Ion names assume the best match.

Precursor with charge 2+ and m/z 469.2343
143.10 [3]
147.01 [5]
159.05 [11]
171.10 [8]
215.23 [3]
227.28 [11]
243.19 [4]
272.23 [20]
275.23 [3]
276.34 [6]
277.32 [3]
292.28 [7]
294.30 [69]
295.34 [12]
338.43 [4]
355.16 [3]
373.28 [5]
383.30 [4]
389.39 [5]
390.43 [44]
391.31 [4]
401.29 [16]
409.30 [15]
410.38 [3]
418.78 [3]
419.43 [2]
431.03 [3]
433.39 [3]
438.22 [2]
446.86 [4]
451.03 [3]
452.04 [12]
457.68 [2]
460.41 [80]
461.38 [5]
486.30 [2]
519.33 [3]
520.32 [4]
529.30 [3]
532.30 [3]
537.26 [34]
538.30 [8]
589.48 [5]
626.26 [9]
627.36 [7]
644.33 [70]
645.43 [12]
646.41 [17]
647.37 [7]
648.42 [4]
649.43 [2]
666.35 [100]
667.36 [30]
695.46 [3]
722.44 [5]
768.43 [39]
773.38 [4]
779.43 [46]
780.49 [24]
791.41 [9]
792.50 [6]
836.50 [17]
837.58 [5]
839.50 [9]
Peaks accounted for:
- y2, 294.30
- y3, 409.30
- y4, 537.26
- y5, 666.35
- y6, 779.43
- y6++, 390.43
- y7, 836.50
- y7++, 418.78
- b2, 159.05
- b3, 272.23
- b4, 401.29
- b5, 529.30
- b6, 644.33
- b7, 791.41
- y4-H2O, 519.33
- y4-NH3, 520.32
- b4-H2O, 383.30
- b6-H2O, 626.26
- b7-H2O, 773.38
- a4, 373.28
- parent-H2O++, 460.41
- y3 isotope, 410.38
- y4 isotope, 538.30
- b6 isotope, 645.43
- y5 isotope, 667.36
- y6 isotope, 780.49
- b7 isotope, 792.50
- y7 isotope, 837.58
Candidate: TGLEQDFK
Posterior probability: 0.99
Mods: none; Elemental formula: C41H64N10O15; Calculated monoisotopic mass: 936.4553 Da; Precursor error: -1.3 ppm; Matched intensity: 75%; Precursor neutral mass: 936.454 Da; Order taken from the database: none

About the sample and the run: Species listed for the study: Bathymodiolus thermophilus and Bathymodiolus azoricus. Sample conditions: material: gill tissue. The enzyme used for digestion was trypsin. MS2 resolution: low (0.5 m/z tolerance).